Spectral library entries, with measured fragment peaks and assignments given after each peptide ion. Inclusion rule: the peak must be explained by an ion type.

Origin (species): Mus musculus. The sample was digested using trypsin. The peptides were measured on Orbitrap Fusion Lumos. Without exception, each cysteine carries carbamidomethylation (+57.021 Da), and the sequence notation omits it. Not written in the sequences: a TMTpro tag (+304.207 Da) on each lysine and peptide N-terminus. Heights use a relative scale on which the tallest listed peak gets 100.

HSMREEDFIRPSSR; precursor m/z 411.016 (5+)
110.072 100 imm(H)
112.087 19 imm(R-NH3)
120.081 30 imm(F)
158.093 10 y1-NH3
175.120 67 y1
221.641 15 b1++
305.216 28 tag ion
349.183 6 y3
358.214 8 y6++
407.415 6 p-H2O^5
407.612 8 p-NH3^5
429.208 7 y4-NH3
431.750 46 y7++
446.237 43 y4
489.266 10 y8++
537.265 43 y13+++
553.789 6 y9++
585.314 12 y5-NH3
595.285 17 b7++
618.310 8 y10++
698.399 6 y6-NH3
ID confidence: 99%

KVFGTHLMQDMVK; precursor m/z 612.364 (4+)
104.053 6 imm(M)
110.072 100 imm(H)
120.081 16 imm(F)
305.215 15 tag ion
369.265 6 b1++
375.135 5 MQD internal
426.935 12 b6+++
451.323 48 y1
464.630 8 b7+++
492.331 8 b3++
520.843 19 b4++
550.391 17 y2
562.359 22 b5-H2O++
571.368 68 b5++
589.337 6 b10+++
639.897 23 b6++
681.435 13 y3
796.459 8 y4
924.527 5 y5
ID confidence: 99%